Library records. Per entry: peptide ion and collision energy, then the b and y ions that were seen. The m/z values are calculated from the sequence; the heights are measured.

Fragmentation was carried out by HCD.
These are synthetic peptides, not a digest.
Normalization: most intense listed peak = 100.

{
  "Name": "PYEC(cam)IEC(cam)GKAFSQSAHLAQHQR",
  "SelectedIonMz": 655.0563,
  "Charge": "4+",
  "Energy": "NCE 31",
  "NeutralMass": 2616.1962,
  "MZ": [175.119,261.123,303.178,376.712,390.166,440.236,445.241,480.760,524.276,536.950,550.197,555.957,568.295,588.305,604.757,609.301,622.603,631.821,639.332,652.315,660.298,663.281,678.292,683.977,690.010,705.355,740.874,743.353,752.416,772.349,785.837,786.367,792.323,804.921,833.432,840.722,889.475,913.447,933.401,952.354,960.512,977.969,1034.511,1047.544,1114.526,1175.603,1262.635,1409.703,1480.740],
  "I": [23,51,13,7,27,21,34,8,11,4,23,3,31,5,3,22,13,29,100,14,5,14,3,4,17,38,70,62,68,3,2,75,11,14,44,63,38,40,5,3,10,37,14,12,6,4,4,4,3],
  "label": ["y1","b2","y2","y6++","b3","y3","y7++","y8++","y9++","y14+++","b4","y15+++","y4","y10++","b10++","y16+++","b16+++","y11++","y5","y17+++","b17+++","b5","b11++","b18+++","y18+++","y12++","y13++","y19+++","y6","b20+++","b13++","y20+++","b6","y14++","y15++","y21+++","y7","y16++","b16++","b7","y8","y17++","y18++","y9","y19++","y10","y11","y12","y13"]
}

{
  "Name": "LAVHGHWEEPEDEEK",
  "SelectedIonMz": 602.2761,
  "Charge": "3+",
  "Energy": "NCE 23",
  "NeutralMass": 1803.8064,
  "MZ": [147.113,185.128,276.155,284.197,373.664,401.211,405.198,421.256,438.185,465.733,520.225,530.254,595.746,615.336,692.786,700.815,746.320,761.316,765.336,810.850,846.368,875.363,1004.405,1059.501],
  "I": [13,48,23,10,41,17,9,12,11,69,11,100,17,38,26,36,70,66,39,76,26,23,11,13],
  "label": ["y1","b2","y2","b3","y6++","b7++","y3","b4","y7++","b8++","y4","b9++","y9++","b6","y11++","b12++","y6","y12++","b13++","y13++","y14++","y7","y8","b9"]
}

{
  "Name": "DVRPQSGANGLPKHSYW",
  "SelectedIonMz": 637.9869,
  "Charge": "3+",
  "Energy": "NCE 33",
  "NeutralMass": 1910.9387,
  "MZ": [205.097,215.103,298.661,342.177,368.160,370.688,371.204,406.206,409.203,463.228,465.745,468.257,491.739,494.256,551.277,592.251,596.315,683.347,729.384,740.369,771.378,772.900,811.406,817.399,854.432,925.449,930.483,982.470,987.505,1095.554,1101.548,1320.702],
  "I": [58,10,2,4,18,10,30,10,30,9,2,4,69,1,2,35,19,11,5,36,4,28,45,100,10,11,5,95,6,31,3,5],
  "label": ["y1","b2","b5++","b6++","y2","b7++","b3","b8++","y6++","b9++","y7++","b4","b10++","y8++","y9++","y4","b5","b6","b14++","b7","y14++","b15++","b8","y6","b16++","b9","y7","b10","y8","b11","y9","b13"]
}

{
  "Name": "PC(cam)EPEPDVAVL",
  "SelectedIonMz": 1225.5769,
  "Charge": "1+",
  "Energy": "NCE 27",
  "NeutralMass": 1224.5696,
  "MZ": [258.091,387.133,484.186,613.229,613.356,710.281,825.308,839.451,924.377,968.494,995.414,1094.482,1128.524],
  "I": [14,59,10,100,56,6,48,73,68,11,64,76,2],
  "label": ["b2","b3","b4","b5","y6","b6","b7","y8","b8","y9","b9","b10","y10"]
}

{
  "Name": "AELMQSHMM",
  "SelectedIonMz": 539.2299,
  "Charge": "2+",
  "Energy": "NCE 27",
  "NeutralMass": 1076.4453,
  "MZ": [150.058,201.087,314.171,317.128,382.648,418.158,439.190,445.212,505.190,573.270,633.248,764.289,877.373,928.402,1006.415],
  "I": [7,100,39,2,5,18,21,3,30,2,53,82,88,2,4],
  "label": ["y1","b2","b3","y5++","y6++","y3","y7++","b4","y4","b5","y5","y6","y7","b8","y8"]
}